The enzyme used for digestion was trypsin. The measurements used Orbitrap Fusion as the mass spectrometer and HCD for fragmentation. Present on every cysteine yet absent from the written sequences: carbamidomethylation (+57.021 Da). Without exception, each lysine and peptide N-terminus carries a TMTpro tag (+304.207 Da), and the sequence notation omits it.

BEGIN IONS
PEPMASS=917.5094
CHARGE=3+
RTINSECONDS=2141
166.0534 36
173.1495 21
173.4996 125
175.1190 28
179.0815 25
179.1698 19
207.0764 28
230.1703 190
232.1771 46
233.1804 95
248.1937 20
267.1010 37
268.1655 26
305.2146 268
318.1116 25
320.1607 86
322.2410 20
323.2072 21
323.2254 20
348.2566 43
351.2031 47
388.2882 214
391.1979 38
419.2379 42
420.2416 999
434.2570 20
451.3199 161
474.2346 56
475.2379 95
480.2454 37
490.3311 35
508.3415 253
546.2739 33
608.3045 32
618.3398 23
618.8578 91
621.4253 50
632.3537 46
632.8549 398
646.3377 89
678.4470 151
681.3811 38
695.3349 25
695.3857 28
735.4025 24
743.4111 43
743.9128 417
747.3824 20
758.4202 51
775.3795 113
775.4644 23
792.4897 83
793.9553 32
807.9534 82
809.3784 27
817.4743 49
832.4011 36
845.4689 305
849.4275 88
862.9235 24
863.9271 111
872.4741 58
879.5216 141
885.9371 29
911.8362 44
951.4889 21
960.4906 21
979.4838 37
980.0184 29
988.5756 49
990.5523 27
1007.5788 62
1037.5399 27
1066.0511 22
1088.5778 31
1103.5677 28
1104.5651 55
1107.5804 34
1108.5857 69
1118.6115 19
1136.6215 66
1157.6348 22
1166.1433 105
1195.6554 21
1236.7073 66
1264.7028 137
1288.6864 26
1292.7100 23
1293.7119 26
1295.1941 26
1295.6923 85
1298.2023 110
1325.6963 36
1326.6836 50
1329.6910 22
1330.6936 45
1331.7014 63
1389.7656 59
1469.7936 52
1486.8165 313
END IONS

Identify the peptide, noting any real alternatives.
DPEEGKPPGVEQSNGLGK [very strong]

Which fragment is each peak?
whole tag: 305.21
int. PPGV: 351.20
b1: 420.24
y1: 451.32
int. PPGVE: 480.25
y2-H2O: 490.33
y2: 508.34
int. PPGVEQ: 608.30
y3: 621.43
b6^2+: 632.85
b3: 646.34
y4: 678.45
b7^2+: 681.38
y11^2+: 695.39
y12-NH3^2+: 735.40
y12^2+: 743.91
a4: 747.38
b9^2+: 758.42
b4: 775.38
y5-NH3: 775.46
y5: 792.49
b10^2+: 807.95
b5: 832.40
int. PEEGK: 845.47
b11^2+: 872.47
y6: 879.52
precursor-NH3^3+: 911.84
b13^2+: 980.02
y14^2+: 988.58
y7-NH3: 990.55
y7: 1007.58
y8-H2O: 1118.61
y8: 1136.62
y17-NH3^2+: 1157.63
y17^2+: 1166.14
a6: 1236.71
b6: 1264.70
y10: 1292.71
y10 isotope: 1293.71
y11: 1389.77
y12-NH3: 1469.79
y12: 1486.82

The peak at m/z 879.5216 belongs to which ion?
Peak m/z 879.5216 -> y6: the last 6 residues (SNGLGK), charge 1+.